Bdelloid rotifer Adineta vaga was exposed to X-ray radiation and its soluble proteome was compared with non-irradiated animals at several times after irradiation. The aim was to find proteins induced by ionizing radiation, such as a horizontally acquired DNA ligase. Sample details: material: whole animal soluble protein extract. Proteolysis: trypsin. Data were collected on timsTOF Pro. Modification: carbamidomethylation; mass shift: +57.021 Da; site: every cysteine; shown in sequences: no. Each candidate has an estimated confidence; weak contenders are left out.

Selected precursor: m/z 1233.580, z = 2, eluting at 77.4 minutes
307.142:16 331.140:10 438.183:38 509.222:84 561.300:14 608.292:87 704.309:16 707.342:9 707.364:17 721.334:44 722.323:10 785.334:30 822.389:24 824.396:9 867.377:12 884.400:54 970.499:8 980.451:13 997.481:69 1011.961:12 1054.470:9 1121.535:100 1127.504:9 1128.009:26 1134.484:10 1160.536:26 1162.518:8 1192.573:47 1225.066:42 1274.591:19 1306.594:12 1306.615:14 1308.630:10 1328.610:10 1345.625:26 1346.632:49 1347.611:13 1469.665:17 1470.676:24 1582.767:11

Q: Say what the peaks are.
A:
307.142: y(2) +CK
438.183: y(3) +M
509.222: y(4) +A
608.292: y(5) +V
707.364: y(6) +V
822.389: y(7) +D
1121.535: y(10) +PTT
1192.573: y(11) +A
1306.615: y(12) +N
1469.665: y(13) +Y
1582.767: y(14) +L
1127.504: y(19)^2+
561.300: b(5)
721.334: b(6) +C
884.400: b(7) +Y
997.481: b(8) +L
1160.536: b(9) +Y
1274.591: b(10) +N
1345.625: b(11) +A
704.309: b(6)-NH3
867.377: b(7)-NH3
980.451: b(8)-NH3
1328.610: b(11)-NH3
1225.066: prec-NH3^2+
1470.676: y(13) iso1

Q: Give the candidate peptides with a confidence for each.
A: LVFSNCYLYNAPTTDVVAMCK, probability 99%